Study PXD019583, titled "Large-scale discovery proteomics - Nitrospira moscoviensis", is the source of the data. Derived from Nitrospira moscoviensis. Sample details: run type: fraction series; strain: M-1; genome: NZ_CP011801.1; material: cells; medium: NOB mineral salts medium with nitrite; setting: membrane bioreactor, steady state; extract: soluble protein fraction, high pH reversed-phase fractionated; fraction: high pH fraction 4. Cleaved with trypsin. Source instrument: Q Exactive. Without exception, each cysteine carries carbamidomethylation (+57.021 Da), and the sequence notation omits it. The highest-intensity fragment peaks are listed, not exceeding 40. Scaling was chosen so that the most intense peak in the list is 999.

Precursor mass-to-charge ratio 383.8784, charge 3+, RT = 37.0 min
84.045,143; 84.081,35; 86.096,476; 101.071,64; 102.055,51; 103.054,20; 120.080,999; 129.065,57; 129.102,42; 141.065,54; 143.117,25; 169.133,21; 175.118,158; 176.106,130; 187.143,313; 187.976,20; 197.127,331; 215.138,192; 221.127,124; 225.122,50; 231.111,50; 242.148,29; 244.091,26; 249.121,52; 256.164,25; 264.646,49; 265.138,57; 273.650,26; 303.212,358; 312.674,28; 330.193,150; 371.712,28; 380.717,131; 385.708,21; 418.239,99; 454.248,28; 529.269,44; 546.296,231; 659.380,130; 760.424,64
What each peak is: 175.118: y1 +R | 303.212: y2 +K | 418.239: y3 +D | 546.296: y4 +Q | 273.650: y4^2 | 659.380: y5 +L | 330.193: y5^2 | 760.424: y6 +T | 380.717: y6^2 | 454.248: y7^2 +F | 529.269: y4-17 | 264.646: y4-18^2 | 265.138: y4-17^2 | 371.712: y6-18^2 | 225.122: b2-18 | 102.055: a1 | 215.138: a2 | 221.127: int(FT-28) | 231.111: int(FT-18) | 242.148: int(LQ) | 244.091: int(QD) | 249.121: int(FT) | 84.045: imm. E-18 | 84.081: imm. K-17 | 86.096: imm. L/I | 101.071: imm. Q | 120.080: imm. F
Best match: ELFTLQDKR (confidence 99%)
PTMs: none
Chemical formula: C51H84N14O16
Precursor mass error: -4.9 ppm
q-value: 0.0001
Protein match: DUF4340 domain-containing protein (NITMOv2_1172, A0A0K2G9H5)
Protein positions: 309-317
Protein's organism: Nitrospira moscoviensis
Measured neutral mass: 1148.613 Da
Order not fixed by the main ion series: E1-L2